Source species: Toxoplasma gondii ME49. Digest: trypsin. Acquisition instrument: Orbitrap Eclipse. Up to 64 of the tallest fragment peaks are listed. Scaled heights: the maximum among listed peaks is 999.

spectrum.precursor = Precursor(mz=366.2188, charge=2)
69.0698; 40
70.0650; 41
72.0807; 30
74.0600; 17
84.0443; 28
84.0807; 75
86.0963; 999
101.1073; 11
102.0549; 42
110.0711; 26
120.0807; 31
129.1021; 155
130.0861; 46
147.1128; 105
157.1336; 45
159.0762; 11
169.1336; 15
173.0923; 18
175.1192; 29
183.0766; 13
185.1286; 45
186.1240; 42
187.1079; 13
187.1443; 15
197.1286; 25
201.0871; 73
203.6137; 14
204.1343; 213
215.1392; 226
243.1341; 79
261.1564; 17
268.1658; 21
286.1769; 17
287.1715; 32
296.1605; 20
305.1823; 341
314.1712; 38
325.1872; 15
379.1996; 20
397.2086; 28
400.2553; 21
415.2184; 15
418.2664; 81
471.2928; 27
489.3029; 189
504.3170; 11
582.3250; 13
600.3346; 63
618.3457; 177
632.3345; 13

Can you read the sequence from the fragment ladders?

The precursor at m/z 366.2188, charge 2+, has a neutral mass of 730.423 Da.

Reading the y ions from the C-terminus, with water plus a proton (19.018) as the start:
y1 147.1128: +128.0950 = K
y2 204.1343: +57.0215 = G
y3 305.1823: +101.0480 = T
y4 418.2664: +113.0841 = L/I
y5 489.3029: +71.0365 = A
y6 618.3457: +129.0428 = E
Gap from the last y ion to MH+: 113.08 = L/I

Reading from the N-terminal end, the b series starts at a proton (1.007):
b2 243.1341: +242.1268 = a gap that may be E + L/I, or K + N (this step gives no order)
b3 314.1712: +71.0371 = A

With a calculated mass of 730.423 Da, IEALTGK is the matched peptide. The mass differences alone cannot distinguish L from I.

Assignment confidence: 99%
Matched peaks:
m/z 74.0600: imm. T
m/z 84.0443: imm. E-18
m/z 84.0807: imm. K-17
m/z 86.0963: imm. L/I
m/z 101.1073: imm. K
m/z 102.0549: imm. E
m/z 129.1021: y(1)-18
m/z 130.0861: y(1)-17
m/z 147.1128: y(1)
m/z 157.1336: int(AL-28)
m/z 159.0762: int(TG)
m/z 173.0923: int(EA-28)
m/z 183.0766: int(EA-18)
m/z 185.1286: int(AL)
m/z 186.1240: y(2)-18
m/z 187.1079: y(2)-17
m/z 201.0871: int(EA)
m/z 204.1343: y(2)
m/z 215.1392: a(2)
m/z 243.1341: b(2)
m/z 286.1769: a(3)
m/z 287.1715: y(3)-18
m/z 296.1605: b(3)-18
m/z 305.1823: y(3)
m/z 314.1712: b(3)
m/z 400.2553: y(4)-18
m/z 415.2184: int(EALT)
m/z 418.2664: y(4)
m/z 471.2928: y(5)-18
m/z 489.3029: y(5)
m/z 600.3346: y(6)-18
m/z 618.3457: y(6)